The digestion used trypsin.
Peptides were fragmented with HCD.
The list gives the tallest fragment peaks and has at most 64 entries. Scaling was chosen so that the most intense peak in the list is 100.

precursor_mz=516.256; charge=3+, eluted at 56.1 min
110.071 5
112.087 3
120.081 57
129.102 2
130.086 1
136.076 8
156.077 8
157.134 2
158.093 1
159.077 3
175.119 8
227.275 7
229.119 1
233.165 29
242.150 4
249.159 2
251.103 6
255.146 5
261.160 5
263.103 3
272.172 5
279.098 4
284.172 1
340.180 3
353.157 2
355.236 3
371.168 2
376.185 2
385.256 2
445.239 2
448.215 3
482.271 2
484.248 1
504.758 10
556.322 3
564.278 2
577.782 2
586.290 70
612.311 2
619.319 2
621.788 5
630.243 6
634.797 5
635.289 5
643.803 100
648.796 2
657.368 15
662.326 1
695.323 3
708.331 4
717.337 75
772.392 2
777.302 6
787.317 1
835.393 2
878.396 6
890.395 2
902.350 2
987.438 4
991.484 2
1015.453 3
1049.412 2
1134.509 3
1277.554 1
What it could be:
  LFDYLTDTGNLPR with a sodium ion in place of a proton (+21.982 Da); the site is not settled, 90%
Fragment ions: 643.803 y11²⁺, 717.337 y12²⁺, 586.290 y10²⁺, 120.081 imm(F), 233.165 a2, 657.368 y6, 504.758 y9²⁺, 136.076 imm(Y), 175.119 y1, 251.103 int DY-CO, 878.396 y8-NH3, 255.146 y2-NH3, 635.289 y11-NH3²⁺, 272.172 y2, 261.160 b2, 634.797 y11-H2O²⁺, 708.331 y12-H2O²⁺, 279.098 int DY, 556.322 y5, 263.103 int FD, 112.087 imm(R-NH3), 448.215 y8²⁺, 159.077 int TG, 991.484 y9-NH3, 376.185 b3, 385.256 y3, 482.271 y4-NH3, 890.395 b7, 577.782 y10-NH3²⁺, 158.093 y1-NH3